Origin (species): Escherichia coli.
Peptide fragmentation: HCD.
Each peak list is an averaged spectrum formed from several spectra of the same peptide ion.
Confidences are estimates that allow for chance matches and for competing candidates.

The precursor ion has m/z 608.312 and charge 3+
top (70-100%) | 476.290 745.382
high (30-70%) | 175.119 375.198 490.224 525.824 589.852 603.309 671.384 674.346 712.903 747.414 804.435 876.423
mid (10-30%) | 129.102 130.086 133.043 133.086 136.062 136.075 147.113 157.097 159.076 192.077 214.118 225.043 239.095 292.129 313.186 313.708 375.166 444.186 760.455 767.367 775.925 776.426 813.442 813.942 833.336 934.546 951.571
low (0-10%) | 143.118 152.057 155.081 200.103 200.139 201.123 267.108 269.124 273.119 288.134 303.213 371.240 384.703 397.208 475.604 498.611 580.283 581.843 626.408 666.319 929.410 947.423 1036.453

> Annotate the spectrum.
175.119 = y1 +R, 371.240 = y3 +PV, 626.408 = y5 +VR, 313.708 = y5^2, 951.571 = y8 +PVE, 476.290 = y8^2, 525.824 = y9^2 +V, 589.852 = y10^2 +Q, 671.384 = y11^2 +Y, 157.097 = b2 +VG, 214.118 = b3 +G, 934.546 = y8-NH3, 712.903 = y12-H3PO4^2, 813.442 = y15-H3PO4^2, 775.925 = b15-H3PO4^2, 129.102 = a2, 292.129 = int YQ, 136.075 = imm Y, 776.426 = b15-H3PO4^2 13C, 813.942 = y15-H3PO4^2 13C

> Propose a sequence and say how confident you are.
VGGST[+79.9663]YQVPVEVRPVR [0.90] / VGGS[+79.9663]TYQVPVEVRPVR [0.10]
Too few site-determining ions to place the modification firmly.

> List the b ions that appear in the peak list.
b2 and b3.